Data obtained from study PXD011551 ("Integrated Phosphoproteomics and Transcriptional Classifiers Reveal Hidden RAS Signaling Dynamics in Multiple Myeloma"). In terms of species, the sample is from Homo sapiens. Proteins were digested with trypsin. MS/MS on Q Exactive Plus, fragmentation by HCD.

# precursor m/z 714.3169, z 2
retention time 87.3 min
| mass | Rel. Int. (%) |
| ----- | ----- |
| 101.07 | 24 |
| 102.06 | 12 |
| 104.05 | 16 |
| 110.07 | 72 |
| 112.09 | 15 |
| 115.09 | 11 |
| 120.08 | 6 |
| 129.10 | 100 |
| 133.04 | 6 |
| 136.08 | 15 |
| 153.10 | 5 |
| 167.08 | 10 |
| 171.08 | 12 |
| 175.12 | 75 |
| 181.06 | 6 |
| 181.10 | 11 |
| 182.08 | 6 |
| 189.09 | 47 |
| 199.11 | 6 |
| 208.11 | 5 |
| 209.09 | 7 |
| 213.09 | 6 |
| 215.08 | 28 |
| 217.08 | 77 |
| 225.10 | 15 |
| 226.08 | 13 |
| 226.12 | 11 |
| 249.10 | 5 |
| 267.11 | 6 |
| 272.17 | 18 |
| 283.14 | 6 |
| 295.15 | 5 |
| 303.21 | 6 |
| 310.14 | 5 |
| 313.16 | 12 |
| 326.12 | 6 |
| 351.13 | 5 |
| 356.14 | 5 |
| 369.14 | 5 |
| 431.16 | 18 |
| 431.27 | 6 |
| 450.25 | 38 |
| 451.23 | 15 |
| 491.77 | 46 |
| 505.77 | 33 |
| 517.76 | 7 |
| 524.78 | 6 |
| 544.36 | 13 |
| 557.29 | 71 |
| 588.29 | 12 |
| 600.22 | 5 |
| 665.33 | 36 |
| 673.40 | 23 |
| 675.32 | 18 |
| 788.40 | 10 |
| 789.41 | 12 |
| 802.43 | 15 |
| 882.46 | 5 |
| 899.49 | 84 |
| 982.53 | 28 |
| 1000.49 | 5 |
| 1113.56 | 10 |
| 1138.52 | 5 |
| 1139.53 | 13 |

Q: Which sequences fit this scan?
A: SEMT[+79.9663]PEELQKR (0.99)

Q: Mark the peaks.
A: 899.49 is y7, 217.08 is b2, 175.12 is y1, 557.29 is y9-H3PO4²⁺, 189.09 is a2, 491.77 is y8-H3PO4²⁺, 450.25 is y7²⁺, 665.33 is precursor-H3PO4²⁺, 982.53 is y8-H3PO4, 101.07 is imm Q, 673.40 is y5, 431.16 is b4-H3PO4, 104.05 is imm M, 802.43 is y6, 112.09 is imm R-NH3, 544.36 is y4, 102.06 is imm E, 1113.56 is y9-H3PO4, 431.27 is y3, 303.21 is y2, 356.14 is int PEE, 882.46 is y7-NH3

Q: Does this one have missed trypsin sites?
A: 1 missed: after K10.

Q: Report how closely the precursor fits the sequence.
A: Referenced to the computed m/z of 714.3154, the error is +2.0 ppm.

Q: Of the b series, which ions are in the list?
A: b2.

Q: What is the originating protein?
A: Small nuclear ribonucleoprotein Sm D2 (SNRPD2, P62316), residues 9 to 19.